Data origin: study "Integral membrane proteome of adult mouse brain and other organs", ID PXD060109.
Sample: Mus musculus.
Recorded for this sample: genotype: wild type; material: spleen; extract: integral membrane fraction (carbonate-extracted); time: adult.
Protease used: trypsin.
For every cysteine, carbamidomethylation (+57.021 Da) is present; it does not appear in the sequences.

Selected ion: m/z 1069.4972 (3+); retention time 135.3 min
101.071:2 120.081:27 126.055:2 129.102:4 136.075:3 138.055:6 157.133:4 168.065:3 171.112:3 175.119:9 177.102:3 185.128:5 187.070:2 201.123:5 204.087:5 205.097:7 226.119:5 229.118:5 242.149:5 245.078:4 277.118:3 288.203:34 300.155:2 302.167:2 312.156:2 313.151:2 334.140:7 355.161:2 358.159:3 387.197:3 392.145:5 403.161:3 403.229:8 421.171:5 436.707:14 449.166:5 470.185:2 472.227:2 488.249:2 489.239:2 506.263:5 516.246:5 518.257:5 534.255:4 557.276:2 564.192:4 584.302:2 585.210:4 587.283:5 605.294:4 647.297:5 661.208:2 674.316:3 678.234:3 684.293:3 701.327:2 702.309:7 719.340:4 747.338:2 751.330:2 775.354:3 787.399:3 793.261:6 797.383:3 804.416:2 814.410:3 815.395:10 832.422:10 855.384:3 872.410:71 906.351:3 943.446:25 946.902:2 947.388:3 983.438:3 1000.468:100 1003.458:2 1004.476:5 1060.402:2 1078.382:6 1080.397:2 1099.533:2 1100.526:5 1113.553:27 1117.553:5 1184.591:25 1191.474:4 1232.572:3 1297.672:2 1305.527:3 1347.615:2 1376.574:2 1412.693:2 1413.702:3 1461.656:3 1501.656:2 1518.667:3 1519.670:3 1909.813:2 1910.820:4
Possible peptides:
- FGESIANLGDIDNDGFEDIAIGAPQEDDLR: 0.99
Molecular formula: C137H208N36O53; Theoretical neutral mass: 3205.4687 Da; Share of listed intensity explained: 85%; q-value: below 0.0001; Source protein: Integrin alpha-4 (Itga4, Q00651); Neutral mass: 3205.470 Da
Fragment assignments: imm Q at 101.071 | imm F at 120.081 | internal IA-CO at 157.133 | internal LG at 171.112 | y1 at 175.119 | a2 at 177.102 | internal IA at 185.128 | internal GE at 187.070 | internal SI at 201.123 | b2 at 205.097 | internal PQ at 226.119 | internal DI at 229.118 | internal AIG at 242.149 | internal ED at 245.078 | internal FE at 277.118 | y2 at 288.203 | internal DIA at 300.155 | b3 at 334.140 | internal PQE at 355.161 | internal EDI at 358.159 | internal FED at 392.145 | b4-H2O at 403.161 | y3 at 403.229 | b4 at 421.171 | y7^2 at 436.707 | internal DGFE at 449.166 | internal PQED at 470.185 | y8^2 at 472.227 | a5 at 506.263 | b5-H2O at 516.246 | y4 at 518.257 | b5 at 534.255 | y10^2 at 557.276 | internal PQEDD at 585.210 | b6-H2O at 587.283 | b6 at 605.294 | y5 at 647.297 | b7-H2O at 701.327 | b7-NH3 at 702.309 | b7 at 719.340 | y6 at 775.354 | b8-H2O at 814.410 | b8-NH3 at 815.395 | b8 at 832.422 | y7-NH3 at 855.384 | y7 at 872.410 | y8 at 943.446 | y9-NH3 at 983.438 | y9 at 1000.468 | b10 at 1004.476 | b11-H2O at 1099.533 | b11-NH3 at 1100.526 | y10 at 1113.553 | b11 at 1117.553 | y11 at 1184.591 | b12 at 1232.572 | y12 at 1297.672 | y13 at 1412.693 | y13+i at 1413.702 | b14 at 1461.656 | b15-NH3 at 1501.656 | b15 at 1518.667 | b15+i at 1519.670 | b18 at 1909.813 | b18+i at 1910.820